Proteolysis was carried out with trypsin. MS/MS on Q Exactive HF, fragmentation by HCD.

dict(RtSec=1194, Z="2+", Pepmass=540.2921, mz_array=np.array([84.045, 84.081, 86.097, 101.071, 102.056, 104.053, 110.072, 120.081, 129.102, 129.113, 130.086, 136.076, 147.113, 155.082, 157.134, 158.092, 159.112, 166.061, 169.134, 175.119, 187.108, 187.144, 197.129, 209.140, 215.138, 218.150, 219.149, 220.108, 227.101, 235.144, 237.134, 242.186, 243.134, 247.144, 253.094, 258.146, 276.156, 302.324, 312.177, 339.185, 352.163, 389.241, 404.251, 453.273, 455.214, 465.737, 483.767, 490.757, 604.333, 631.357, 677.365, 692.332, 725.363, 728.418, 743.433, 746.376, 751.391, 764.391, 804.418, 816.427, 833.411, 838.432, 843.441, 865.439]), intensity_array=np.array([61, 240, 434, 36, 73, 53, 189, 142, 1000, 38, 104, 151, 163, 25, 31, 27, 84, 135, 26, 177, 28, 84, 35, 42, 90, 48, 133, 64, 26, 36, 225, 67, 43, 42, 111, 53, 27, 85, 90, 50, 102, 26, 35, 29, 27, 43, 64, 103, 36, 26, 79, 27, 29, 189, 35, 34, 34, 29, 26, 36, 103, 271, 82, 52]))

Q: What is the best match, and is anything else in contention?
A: VHDPELLEK (99%)

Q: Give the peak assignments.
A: 129.102 -> y1-H2O, 86.097 -> imm(L/I), 84.081 -> imm(K-NH3), 237.134 -> b2, 728.418 -> y6, 110.072 -> imm(H), 147.113 -> y1, 130.086 -> y1-NH3, 490.757 -> y8++, 352.163 -> b3, 843.441 -> y7, 102.056 -> imm(E), 84.045 -> imm(E-H2O), 258.146 -> y2-H2O, 209.140 -> a2, 453.273 -> internal PELL, 455.214 -> internal DPEL, 276.156 -> y2, 631.357 -> y5, 804.418 -> b7, 389.241 -> y3

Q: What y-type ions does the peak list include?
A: y1, y2, y3, y5, y6, y7 and y8.

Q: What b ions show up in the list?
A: b2, b3 and b7.

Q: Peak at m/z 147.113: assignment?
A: The ion y1 gives the peak at m/z 147.113; it corresponds to the last residue (K), charge 1+.